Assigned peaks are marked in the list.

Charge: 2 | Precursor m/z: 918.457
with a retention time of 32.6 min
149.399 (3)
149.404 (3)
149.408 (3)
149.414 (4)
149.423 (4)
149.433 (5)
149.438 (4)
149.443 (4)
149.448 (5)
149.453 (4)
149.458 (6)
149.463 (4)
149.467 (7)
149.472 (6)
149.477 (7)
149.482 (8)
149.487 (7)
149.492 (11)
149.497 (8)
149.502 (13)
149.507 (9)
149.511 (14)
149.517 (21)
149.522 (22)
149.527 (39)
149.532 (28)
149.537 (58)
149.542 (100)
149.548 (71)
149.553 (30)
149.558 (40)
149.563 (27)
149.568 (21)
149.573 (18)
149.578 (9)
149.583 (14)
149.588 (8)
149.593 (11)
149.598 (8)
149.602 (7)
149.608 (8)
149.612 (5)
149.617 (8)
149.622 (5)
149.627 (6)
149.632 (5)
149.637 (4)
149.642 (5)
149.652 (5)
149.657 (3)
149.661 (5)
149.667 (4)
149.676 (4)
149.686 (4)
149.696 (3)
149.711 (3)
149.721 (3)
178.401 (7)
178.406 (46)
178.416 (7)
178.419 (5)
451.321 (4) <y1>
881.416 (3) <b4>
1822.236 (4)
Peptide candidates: {"[TMTpro]-C[Carbamidomethyl]TWEGC[Carbamidomethyl]TWK[TMTpro]": "good"}
Modified residues: a TMTpro tag on the N-terminus, carbamidomethylation on C1, carbamidomethylation on C6 and a TMTpro tag on K9
Chemical formula: C69[13C]14H124N16[15N]4O22S2
Monoisotopic mass: 1834.8992 Da
Cleavages seen: 2 of 8
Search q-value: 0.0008
Neutral mass: 1834.899 Da

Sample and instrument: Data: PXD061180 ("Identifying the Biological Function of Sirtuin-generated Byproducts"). The sample was taken from Homo sapiens. Sample details: strain: HCT116; material: cell lysate; extract: soluble fraction after 48-58 °C heat gradient; multiplexed treatments: water control, O-acetyl-ADP-ribose, ADP-ribose, nicotinamide, NAD, AMP (1 mM each). Proteins were proteolysed with trypsin. Fragmentation by HCD; spectra measured on Orbitrap Fusion Lumos.